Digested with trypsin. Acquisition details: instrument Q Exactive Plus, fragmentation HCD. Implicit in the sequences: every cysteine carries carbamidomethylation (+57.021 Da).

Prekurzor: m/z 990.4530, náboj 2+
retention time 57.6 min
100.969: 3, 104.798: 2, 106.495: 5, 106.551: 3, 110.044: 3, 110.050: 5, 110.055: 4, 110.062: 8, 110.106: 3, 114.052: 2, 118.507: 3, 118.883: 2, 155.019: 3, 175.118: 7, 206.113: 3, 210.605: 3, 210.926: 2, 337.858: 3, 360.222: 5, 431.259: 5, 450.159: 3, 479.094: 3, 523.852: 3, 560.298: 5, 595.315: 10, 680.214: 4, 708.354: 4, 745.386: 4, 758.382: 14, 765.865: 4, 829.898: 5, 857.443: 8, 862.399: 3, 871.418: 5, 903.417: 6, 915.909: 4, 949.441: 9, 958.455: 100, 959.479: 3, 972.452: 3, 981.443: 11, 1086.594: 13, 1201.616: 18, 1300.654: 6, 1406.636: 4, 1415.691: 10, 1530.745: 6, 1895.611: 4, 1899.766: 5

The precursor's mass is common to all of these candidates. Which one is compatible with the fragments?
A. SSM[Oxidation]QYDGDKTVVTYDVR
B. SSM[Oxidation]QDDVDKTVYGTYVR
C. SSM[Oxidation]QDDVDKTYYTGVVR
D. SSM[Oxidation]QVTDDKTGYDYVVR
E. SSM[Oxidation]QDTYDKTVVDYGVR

The answer is SSM[Oxidation]QDDVDKTVYGTYVR, option B. The b and y ion matches total 6 for A, 14 for B, 12 for C, 7 for D and 8 for E.

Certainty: 0.99
Explained peaks: {"175.118": "y1", "595.315": "y5", "758.382": "y6", "857.443": "y7", "1086.594": "y9", "1201.616": "y10", "1300.654": "y11", "1415.691": "y12", "708.354": "y12++", "1530.745": "y13", "765.865": "y13++", "829.898": "y14++", "903.417": "y15++", "450.159": "b4", "680.214": "b6", "871.418": "y15-CH4SO++", "958.455": "p-CH4SO++", "981.443": "p-H2O++"}